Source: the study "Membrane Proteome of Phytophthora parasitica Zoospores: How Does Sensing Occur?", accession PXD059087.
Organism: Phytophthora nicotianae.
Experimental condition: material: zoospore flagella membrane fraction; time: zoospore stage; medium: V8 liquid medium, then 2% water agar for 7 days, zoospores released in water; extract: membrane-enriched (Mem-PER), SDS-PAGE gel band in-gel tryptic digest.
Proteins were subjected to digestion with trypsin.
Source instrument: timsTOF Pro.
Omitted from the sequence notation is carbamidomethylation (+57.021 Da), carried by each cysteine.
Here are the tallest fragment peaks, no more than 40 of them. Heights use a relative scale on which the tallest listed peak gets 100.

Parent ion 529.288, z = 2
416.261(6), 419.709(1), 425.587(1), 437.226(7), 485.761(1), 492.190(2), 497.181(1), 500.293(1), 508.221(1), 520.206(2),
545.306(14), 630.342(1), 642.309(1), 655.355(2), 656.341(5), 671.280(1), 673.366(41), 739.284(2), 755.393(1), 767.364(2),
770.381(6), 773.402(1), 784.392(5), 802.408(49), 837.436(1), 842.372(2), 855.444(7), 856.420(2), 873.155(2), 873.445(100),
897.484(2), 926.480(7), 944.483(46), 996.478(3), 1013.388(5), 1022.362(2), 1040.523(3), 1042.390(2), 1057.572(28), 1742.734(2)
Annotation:
416.261 y3 +QLR
545.306 y4 +E
673.366 y5 +Q
802.408 y6 +E
873.445 y7 +A
437.226 y7(2+)
944.483 y8 +A
642.309 b6
655.355 y5-H2O
656.341 y5-NH3
784.392 y6-H2O
856.420 y7-NH3
926.480 y8-H2O
1057.572 p
Candidate: LAAEQEQLR
Probability correct: 0.99
Could also be: none
Modified residues: none; Chemical formula: C44H76N14O16; Calculated mass: 1056.5564 Da; Share of listed intensity explained: 85%; Bonds covered: 6 of 8; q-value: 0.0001; Measured neutral mass: 1056.561 Da